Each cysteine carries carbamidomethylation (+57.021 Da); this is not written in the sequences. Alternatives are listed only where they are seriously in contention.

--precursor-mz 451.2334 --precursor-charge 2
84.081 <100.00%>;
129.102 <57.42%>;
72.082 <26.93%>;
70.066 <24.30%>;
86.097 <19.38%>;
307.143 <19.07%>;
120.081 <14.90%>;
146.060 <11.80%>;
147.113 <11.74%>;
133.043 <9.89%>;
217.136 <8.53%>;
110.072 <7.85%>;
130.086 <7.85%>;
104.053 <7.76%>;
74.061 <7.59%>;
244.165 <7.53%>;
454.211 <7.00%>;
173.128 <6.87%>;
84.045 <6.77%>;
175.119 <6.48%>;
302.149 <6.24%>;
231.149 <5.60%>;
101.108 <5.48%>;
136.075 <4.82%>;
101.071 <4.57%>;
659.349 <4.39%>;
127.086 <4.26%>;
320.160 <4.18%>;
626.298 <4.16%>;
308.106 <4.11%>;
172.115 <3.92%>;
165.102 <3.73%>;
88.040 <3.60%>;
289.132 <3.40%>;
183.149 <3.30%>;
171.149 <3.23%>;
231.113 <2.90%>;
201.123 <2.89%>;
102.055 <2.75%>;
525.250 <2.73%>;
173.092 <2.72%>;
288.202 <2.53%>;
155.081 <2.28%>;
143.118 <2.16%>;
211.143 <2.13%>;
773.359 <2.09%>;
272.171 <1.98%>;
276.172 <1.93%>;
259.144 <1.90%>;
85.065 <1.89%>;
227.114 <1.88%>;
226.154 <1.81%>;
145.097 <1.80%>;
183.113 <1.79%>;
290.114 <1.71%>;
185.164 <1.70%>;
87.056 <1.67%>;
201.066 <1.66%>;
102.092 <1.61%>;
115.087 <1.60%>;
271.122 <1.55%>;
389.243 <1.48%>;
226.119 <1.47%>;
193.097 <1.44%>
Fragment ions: 147.113 y1 +K, 307.143 y2 +C, 454.211 y3 +F, 525.250 y4 +A, 626.298 y5 +T, 773.359 y6 +F, 276.172 b2 +KF, 129.102 y1-H2O, 130.086 y1-NH3, 289.132 y2-H2O, 290.114 y2-NH3, 259.144 b2-NH3, 101.108 a1, 74.061 immonium T, 84.081 immonium K-NH3, 120.081 immonium F, 133.043 immonium C(cam)
Candidates, best first:
  KFTAFCK, secure
Molecular formula: C42H64N10O10S; Explained intensity: 52%; Bonds covered: 6 of 6; Protein match: Prostaglandin-H2 D-isomerase (PTGDS, P41222); Location: 162-168; Organism: Homo sapiens; Precursor neutral mass: 900.452 Da

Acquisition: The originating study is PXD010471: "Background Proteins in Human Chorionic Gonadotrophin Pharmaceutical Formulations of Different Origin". Organism of origin: Homo sapiens. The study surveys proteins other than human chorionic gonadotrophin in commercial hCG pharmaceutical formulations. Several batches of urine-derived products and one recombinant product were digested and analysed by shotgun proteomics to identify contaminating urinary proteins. Peptides were produced with trypsin as the protease. Spectra from Q Exactive, fragmentation method HCD.